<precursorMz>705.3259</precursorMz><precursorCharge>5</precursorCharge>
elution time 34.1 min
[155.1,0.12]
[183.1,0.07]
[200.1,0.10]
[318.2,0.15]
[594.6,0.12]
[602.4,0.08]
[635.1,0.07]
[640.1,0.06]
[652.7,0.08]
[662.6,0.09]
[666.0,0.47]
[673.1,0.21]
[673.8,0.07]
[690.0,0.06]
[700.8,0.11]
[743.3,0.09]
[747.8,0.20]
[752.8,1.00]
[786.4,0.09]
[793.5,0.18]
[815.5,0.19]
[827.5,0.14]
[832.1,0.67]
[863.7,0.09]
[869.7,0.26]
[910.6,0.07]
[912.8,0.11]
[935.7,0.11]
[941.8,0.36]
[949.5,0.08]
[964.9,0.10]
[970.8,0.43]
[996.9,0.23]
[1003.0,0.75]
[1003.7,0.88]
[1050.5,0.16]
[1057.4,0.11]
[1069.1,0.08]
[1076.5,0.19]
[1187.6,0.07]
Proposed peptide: AQPGYPSSEYSQQSRQPSGYHHTSESQKSQR
Confidence in the match: 99%
Next best: -
Modified residues: none
Mass error: -0.4 ppm
Matched intensity: 38%
Cleavages seen: 14 of 30
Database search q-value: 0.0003
Organism: Pogona vitticeps
Neutral mass: 3521.593 Da
Annotation:
- 1003.0: y26^3
- 970.8: y25^3
- 941.8: y24^3
- 869.7: y22^3
- 1076.5: y28^3
- 815.5: y21^3
- 1050.5: y9
- 594.6: y10^2
- 912.8: y23^3
- 700.8: y18^3
- 1057.4: y27^3
- 200.1: b2
- 786.4: y20^3
- 949.5: y8
- 1187.6: y10
- 183.1: b2-17

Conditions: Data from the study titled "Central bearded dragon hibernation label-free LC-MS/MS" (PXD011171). organism=Pogona vitticeps. Peptides were generated by digestion with trypsin. Acquisition instrument: Orbitrap Fusion Lumos. The fragment scans are low resolution (about ±0.5 m/z).